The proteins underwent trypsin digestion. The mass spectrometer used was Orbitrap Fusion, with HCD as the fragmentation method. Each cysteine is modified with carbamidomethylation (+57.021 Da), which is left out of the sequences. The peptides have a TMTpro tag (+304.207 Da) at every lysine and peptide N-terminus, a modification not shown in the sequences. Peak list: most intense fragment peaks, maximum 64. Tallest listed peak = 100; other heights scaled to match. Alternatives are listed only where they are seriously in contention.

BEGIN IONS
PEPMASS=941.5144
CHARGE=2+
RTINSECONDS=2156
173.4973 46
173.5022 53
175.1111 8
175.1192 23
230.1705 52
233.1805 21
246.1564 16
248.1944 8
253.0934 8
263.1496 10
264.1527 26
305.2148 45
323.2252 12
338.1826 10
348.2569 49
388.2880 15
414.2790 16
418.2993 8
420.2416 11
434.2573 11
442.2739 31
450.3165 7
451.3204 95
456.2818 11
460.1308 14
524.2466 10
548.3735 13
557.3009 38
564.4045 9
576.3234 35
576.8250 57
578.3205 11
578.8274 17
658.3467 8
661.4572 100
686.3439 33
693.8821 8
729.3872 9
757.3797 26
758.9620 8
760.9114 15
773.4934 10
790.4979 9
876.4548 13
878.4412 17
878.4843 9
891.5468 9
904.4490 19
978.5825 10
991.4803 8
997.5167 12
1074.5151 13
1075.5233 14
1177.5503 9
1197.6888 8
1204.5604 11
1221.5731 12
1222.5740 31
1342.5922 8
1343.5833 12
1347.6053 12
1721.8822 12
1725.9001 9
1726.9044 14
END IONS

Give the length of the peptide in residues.
11 residues long.

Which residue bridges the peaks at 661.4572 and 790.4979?
The gap amounts to 129.0407; the matching residue is glutamate (E) at residue mass 129.0426.

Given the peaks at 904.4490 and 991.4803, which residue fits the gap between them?
Subtraction gives 87.0313, which matches the residue mass of serine (S) (87.0320).

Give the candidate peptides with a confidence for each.
HDEAFSTEPLK
How sure: secure

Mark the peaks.
whole tag 305.2148
a1 414.2790
b1 442.2739
y1 451.3204
b2 557.3009
y2 564.4045
a3 658.3467
y3 661.4572
b3 686.3439
a4 729.3872
b4 757.3797
y4 790.4979
a5 876.4548
y5 891.5468
b5 904.4490
y6 978.5825
b6 991.4803
b7-H2O 1074.5151
b7-H2O isotope 1075.5233
b8 1221.5731